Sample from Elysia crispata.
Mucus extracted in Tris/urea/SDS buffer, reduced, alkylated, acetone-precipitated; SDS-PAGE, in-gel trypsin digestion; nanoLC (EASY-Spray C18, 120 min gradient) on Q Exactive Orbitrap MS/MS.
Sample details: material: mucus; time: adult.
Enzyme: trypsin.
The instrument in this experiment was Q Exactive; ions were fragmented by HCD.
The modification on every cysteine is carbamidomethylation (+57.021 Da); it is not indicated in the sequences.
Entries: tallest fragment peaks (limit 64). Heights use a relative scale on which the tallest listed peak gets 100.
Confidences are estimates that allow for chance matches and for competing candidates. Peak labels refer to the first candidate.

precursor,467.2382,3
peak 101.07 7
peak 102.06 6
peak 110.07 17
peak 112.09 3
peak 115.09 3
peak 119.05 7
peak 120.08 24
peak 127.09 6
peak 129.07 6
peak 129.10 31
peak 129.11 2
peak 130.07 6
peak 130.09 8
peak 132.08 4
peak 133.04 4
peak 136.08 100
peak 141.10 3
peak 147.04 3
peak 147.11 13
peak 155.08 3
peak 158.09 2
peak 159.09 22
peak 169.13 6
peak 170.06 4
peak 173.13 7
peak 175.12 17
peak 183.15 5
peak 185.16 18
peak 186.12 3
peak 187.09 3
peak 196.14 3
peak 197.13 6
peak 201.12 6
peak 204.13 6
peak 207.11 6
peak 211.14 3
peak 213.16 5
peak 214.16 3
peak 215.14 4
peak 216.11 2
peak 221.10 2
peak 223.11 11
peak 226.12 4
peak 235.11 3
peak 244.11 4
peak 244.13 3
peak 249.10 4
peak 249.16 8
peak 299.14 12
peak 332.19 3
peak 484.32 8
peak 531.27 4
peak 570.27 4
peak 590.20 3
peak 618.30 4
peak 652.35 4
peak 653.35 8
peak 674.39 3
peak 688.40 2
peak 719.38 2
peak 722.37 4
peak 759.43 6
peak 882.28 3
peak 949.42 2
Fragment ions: 147.11 y1 +K, 204.13 y2 +G, 332.19 y3 +Q, 688.40 y6 +DKI, 759.43 y7 +A, 129.10 y1-H2O, 130.09 y1-NH3, 186.12 y2-H2O, 618.30 b11-H2O²⁺, 299.14 a2, 101.07 imm Q, 136.08 imm Y, 159.09 imm W
Rank 1: YYAGWADKIQGK
P(correct): 0.90
Mods: none | Formula: C66H94N16O18 | Matched intensity: 44% | Bond coverage: 5 of 11 | Protein match: Omega-crystallin (RRG08_048254, A0AAE0ZSZ3) | Organism: Elysia crispata | Observed mass: 1398.693 Da | Residues whose order the peaks leave open: Y1-W5, D7-I9